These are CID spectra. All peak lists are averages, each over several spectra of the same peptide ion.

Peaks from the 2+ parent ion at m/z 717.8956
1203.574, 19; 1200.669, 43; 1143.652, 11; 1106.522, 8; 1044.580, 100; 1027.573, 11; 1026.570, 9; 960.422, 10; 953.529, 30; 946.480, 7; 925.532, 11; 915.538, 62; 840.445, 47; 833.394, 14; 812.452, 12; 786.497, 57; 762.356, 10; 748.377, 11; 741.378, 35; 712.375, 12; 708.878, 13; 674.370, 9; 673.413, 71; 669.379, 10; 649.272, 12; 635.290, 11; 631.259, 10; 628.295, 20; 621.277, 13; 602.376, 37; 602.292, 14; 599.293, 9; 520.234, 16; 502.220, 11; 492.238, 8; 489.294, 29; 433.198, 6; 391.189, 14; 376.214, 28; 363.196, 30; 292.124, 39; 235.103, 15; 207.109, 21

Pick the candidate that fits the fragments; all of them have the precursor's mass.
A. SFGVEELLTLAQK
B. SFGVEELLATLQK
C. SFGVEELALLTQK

Answer: C (SFGVEELALLTQK).

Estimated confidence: very high, 99%
Peak labels:
a2	207.109
b2	235.103
b3	292.124
a4	363.196
y3	376.214
b4	391.189
int FGVE	433.198
y4	489.294
a5	492.238
b5-H2O	502.220
b5	520.234
y5	602.376
a6	621.277
b6-H2O	631.259
b6	649.272
y6	673.413
y12++	674.370
p-H2O++	708.878
b7	762.356
y7	786.497
b8	833.394
y8	915.538
b9	946.480
y9-H2O	1026.570
y9-H2O iso1	1027.573
y9	1044.580
y10	1143.652
y11	1200.669